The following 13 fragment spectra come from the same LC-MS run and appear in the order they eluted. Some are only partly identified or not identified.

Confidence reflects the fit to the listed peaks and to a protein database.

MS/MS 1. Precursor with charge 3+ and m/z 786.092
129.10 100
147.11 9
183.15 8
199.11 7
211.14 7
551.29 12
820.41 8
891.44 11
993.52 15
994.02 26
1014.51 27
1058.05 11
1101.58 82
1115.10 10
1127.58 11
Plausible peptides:
1. KIEPTAATSDLKPIASAEKEEK: 90%
Calculated mass: 2355.2533 Da | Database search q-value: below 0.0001 | Stretches of unproven order: K1-I2, P4-D10, P13-I14, S16-E21
Assignments:
147.11 → y1
820.41 → y7
891.44 → y8
1101.58 → y10
551.29 → y10^2
993.52 → y19^2
1058.05 → y20^2
1014.51 → b10
1127.58 → b11
129.10 → y1-H2O
183.15 → internal-PI-CO
199.11 → internal-PT
211.14 → internal-PI
994.02 → y19^2+i

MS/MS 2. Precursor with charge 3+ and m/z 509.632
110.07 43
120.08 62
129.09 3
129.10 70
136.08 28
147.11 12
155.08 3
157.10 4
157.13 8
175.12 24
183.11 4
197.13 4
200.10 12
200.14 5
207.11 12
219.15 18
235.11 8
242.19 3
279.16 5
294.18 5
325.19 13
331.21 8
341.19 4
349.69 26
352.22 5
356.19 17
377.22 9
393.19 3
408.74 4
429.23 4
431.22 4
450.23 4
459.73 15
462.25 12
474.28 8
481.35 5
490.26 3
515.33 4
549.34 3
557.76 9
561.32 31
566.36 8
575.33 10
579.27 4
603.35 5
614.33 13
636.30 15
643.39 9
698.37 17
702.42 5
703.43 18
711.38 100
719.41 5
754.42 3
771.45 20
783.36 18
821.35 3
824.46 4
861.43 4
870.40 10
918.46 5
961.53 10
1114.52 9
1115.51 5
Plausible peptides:
1. KLPVQHIPGPEGVR: 99%
Calculated mass: 1525.8729 Da | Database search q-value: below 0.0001 | Stretches of unproven order: K1-L2, P3-Q5, P10-E11, G12-V13
Assignments:
175.12 → y1
331.21 → y3
279.16 → y5^2
614.33 → y6
711.38 → y7
356.19 → y7^2
824.46 → y8
961.53 → y9
242.19 → b2
566.36 → b5
703.43 → b6
352.22 → b6^2
549.34 → b5-NH3
325.19 → internal-PVQ
462.25 → internal-PVQH
575.33 → internal-PVQHI
110.07 → Imm-H

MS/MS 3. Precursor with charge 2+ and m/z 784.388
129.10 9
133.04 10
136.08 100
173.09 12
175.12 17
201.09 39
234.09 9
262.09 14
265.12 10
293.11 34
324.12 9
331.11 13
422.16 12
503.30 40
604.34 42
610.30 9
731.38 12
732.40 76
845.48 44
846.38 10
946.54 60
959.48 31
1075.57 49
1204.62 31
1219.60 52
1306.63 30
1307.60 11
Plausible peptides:
1. EAYEETLQTGSALR: 90%
Calculated mass: 1566.7526 Da | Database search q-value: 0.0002 | Stretches of unproven order: E1-A2, G10-L13
Assignments:
175.12 → y1
503.30 → y5
604.34 → y6
732.40 → y7
845.48 → y8
946.54 → y9
1075.57 → y10
1204.62 → y11
201.09 → b2
173.09 → a2
265.12 → internal-YE-CO
293.11 → internal-YE
422.16 → internal-YEE
136.08 → Imm-Y

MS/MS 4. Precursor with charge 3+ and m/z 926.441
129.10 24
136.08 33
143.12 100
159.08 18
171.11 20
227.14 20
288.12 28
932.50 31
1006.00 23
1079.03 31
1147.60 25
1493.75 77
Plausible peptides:
1. GITGEYFSDSNISASTSQGTDAELAKK: 60%
Assignments:
932.50 → y9
1147.60 → y11
1493.75 → y15
1079.03 → y21^2
171.11 → b2
129.10 → y1-H2O
143.12 → a2
159.08 → internal-TG
288.12 → internal-TGE
136.08 → Imm-Y

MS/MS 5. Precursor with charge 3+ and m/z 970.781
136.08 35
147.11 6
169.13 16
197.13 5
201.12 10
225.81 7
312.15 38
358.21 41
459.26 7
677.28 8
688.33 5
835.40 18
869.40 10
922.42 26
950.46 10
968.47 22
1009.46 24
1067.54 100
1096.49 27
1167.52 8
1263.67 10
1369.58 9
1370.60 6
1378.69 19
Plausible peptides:
1. DLLSSDHTVVPVDYSDASSSFDNTPNK: 99%
Calculated mass: 2909.3203 Da | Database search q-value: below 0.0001 | Stretches of unproven order: D1-T8, P11-V12, S15-D16, D22-N23, P25-N26
Assignments:
147.11 → y1
358.21 → y3
459.26 → y4
688.33 → y6
835.40 → y7
922.42 → y8
1009.46 → y9
1096.49 → y10
1167.52 → y11
1369.58 → y13
869.40 → b8
968.47 → b9
1067.54 → b10
1263.67 → b12
1378.69 → b13
950.46 → b9-H2O
201.12 → a2
169.13 → internal-VP-CO
197.13 → internal-VP
312.15 → internal-PVD
677.28 → internal-PVDYSD
136.08 → Imm-Y

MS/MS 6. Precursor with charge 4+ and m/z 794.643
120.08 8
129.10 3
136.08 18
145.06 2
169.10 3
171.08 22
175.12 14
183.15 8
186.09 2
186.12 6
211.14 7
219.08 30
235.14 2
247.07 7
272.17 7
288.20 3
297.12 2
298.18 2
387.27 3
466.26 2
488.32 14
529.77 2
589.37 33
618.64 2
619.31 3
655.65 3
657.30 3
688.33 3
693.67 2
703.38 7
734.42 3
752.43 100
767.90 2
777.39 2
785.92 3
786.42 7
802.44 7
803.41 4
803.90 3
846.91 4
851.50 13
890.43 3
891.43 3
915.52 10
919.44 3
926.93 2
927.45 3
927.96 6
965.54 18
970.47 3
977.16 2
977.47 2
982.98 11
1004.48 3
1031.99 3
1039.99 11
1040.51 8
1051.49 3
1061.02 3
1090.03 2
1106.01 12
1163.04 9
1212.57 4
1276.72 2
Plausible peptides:
1. DMPLSSVHHDGKLESFASSGQNVYTTVLR: 90%
Calculated mass: 3174.5404 Da | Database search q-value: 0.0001 | Stretches of unproven order: D1-M2, P3-Q21
Assignments:
175.12 → y1
288.20 → y2
387.27 → y3
488.32 → y4
589.37 → y5
752.43 → y6
851.50 → y7
965.54 → y8
977.16 → y27^3
247.07 → b2
1106.01 → b21^2
1163.04 → b22^2
1212.57 → b23^2
734.42 → y6-H2O
927.96 → y17-NH3^2
219.08 → a2
145.06 → internal-SG
183.15 → internal-PL-CO
186.09 → internal-GQ
186.12 → internal-GK
211.14 → internal-PL
298.18 → internal-PLS
120.08 → Imm-F
136.08 → Imm-Y

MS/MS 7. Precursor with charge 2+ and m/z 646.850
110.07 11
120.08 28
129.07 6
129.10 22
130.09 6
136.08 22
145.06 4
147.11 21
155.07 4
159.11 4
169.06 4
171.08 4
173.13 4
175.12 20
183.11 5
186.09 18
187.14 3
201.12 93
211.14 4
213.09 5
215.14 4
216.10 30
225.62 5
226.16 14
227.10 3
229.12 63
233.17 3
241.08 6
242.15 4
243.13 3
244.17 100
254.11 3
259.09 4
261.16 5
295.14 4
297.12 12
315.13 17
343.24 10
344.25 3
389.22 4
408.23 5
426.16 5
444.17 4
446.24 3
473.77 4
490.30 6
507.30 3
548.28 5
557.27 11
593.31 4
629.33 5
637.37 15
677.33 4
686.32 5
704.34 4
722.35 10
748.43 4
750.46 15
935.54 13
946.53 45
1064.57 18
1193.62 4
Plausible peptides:
1. VEEGQLFFVPK: 99%
Calculated mass: 1291.6812 Da | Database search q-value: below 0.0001 | Stretches of unproven order: G4-Q5
Assignments:
147.11 → y1
244.17 → y2
343.24 → y3
490.30 → y4
637.37 → y5
750.46 → y6
935.54 → y8
1064.57 → y9
1193.62 → y10
229.12 → b2
129.10 → y1-H2O
130.09 → y1-NH3
226.16 → y2-H2O
201.12 → a2
186.09 → internal-GQ
233.17 → internal-LF-CO
241.08 → internal-EE-H2O
242.15 → internal-QL
259.09 → internal-EE
261.16 → internal-LF
295.14 → internal-FF
297.12 → internal-EGQ-H2O
315.13 → internal-EGQ
389.22 → internal-QLF
408.23 → internal-LFF
444.17 → internal-EEGQ
446.24 → internal-GQLF
507.30 → internal-LFFV
120.08 → Imm-F

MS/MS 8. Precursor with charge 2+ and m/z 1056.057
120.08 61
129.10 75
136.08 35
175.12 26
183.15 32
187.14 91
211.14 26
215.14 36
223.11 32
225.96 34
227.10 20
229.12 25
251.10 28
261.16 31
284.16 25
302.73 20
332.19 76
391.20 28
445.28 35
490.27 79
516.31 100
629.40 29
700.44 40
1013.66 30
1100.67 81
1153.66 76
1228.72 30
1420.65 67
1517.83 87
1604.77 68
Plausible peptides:
1. TLSYETGMQSSLLALALANK: 99%
Calculated mass: 2110.0980 Da | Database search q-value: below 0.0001 | Stretches of unproven order: T1-L2, S3-E5, T6-M8, S10-L13, N19-K20
Assignments:
261.16 → y2
332.19 → y3
445.28 → y4
516.31 → y5
629.40 → y6
700.44 → y7
1100.67 → y11
1228.72 → y12
1517.83 → y15
215.14 → b2
129.10 → y1-H2O
284.16 → b3-H2O
187.14 → a2
223.11 → internal-SY-CO
251.10 → internal-SY
136.08 → Imm-Y

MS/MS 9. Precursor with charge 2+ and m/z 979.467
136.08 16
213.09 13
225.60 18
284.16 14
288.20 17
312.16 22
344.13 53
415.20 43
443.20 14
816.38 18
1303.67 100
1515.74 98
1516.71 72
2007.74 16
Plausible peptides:
1. MPDVPDPETLLSMEDLR: 90%
Calculated mass: 1956.9173 Da | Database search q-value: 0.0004 | Stretches of unproven order: M1-D3, P5-D6, P7-D15, L16-R17
Assignments:
288.20 → y2
1303.67 → y11
1515.74 → y13
344.13 → b3
443.20 → b4
415.20 → a4
213.09 → internal-PD
312.16 → internal-PDV

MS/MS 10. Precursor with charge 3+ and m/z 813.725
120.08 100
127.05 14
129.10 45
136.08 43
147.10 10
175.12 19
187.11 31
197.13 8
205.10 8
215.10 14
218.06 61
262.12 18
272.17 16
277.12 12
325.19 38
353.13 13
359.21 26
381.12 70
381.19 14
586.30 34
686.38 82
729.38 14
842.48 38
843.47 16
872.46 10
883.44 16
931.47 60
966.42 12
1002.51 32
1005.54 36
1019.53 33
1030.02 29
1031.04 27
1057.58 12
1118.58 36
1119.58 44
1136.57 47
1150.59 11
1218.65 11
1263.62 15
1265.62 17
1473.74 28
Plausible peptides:
1. C(cam)GYPGGIFNPLNFAPTEEAKEK: 90%
Calculated mass: 2438.1576 Da | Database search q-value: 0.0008 | Stretches of unproven order: C1-G2, P4-N9, P10-L11, N12-F13, P15-K22
Assignments:
931.47 → y8
1002.51 → y9
1263.62 → y11
1473.74 → y13
1030.02 → y19^2
218.06 → b2
381.12 → b3
966.42 → b9
129.10 → y1-H2O
353.13 → a3
325.19 → internal-NPL
586.30 → internal-PGGIFN
120.08 → Imm-F
136.08 → Imm-Y

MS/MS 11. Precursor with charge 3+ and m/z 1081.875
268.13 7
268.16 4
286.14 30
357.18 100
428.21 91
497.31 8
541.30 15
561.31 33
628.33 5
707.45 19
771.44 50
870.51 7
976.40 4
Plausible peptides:
1. (ac)-ATAAAIPTTTVQSLENDMATDSAAVPLPAVM(ox)K: 60%
Assignments:
561.31 → y5
771.44 → y7
870.51 → y8
286.14 → b3
357.18 → b4
428.21 → b5
541.30 → b6
497.31 → y5-CH4SO
707.45 → y7-CH4SO
268.13 → b3-H2O
268.16 → internal-AVP
628.33 → internal-PTTTVQ

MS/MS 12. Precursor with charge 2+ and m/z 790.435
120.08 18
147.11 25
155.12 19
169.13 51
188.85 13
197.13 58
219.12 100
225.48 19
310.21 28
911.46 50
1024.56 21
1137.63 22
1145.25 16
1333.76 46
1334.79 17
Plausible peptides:
1. M(ox)VPVLLGTMLNTFK: 90%
Calculated mass: 1578.8514 Da | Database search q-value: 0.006 | Stretches of unproven order: M1-V2, P3-V4, G7-F13
Assignments:
147.11 → y1
911.46 → y8
1024.56 → y9
1137.63 → y10
1333.76 → y12
219.12 → a2
169.13 → internal-VP-CO
197.13 → internal-VP
310.21 → internal-PVL
120.08 → Imm-F

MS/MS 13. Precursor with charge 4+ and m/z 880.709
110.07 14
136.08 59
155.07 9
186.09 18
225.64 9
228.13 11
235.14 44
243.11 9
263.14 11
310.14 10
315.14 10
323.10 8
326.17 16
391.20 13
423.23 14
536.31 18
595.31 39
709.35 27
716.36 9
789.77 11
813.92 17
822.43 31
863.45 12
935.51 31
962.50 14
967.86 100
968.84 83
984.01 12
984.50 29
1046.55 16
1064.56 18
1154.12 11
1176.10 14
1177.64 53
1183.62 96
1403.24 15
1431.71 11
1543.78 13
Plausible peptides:
1. YVQNNPPDLIPEEDRIVNHVLEILNPYSTK: 90%
Calculated mass: 3518.8045 Da | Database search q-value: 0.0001 | Stretches of unproven order: Y1-V2, P6-I10, P11-V20, P26-K30
Assignments:
595.31 → y5
709.35 → y6
822.43 → y7
935.51 → y8
1064.56 → y9
1177.64 → y10
1183.62 → y20^2
967.86 → y25^3
263.14 → b2
391.20 → b3
1046.55 → y9-H2O
235.14 → a2
228.13 → internal-VQ
243.11 → internal-QN
310.14 → internal-PPD
326.17 → internal-PDL
423.23 → internal-PPDL
536.31 → internal-PPDLI
110.07 → Imm-H
136.08 → Imm-Y

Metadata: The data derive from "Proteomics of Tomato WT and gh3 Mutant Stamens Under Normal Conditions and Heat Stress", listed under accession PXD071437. The sample was sourced from Solanum lycopersicum. Experimental condition: strain: Micro-Tom; material: stamens from 10 mm floral buds. Peptides were produced with trypsin as the protease. Analysis was carried out on Q Exactive.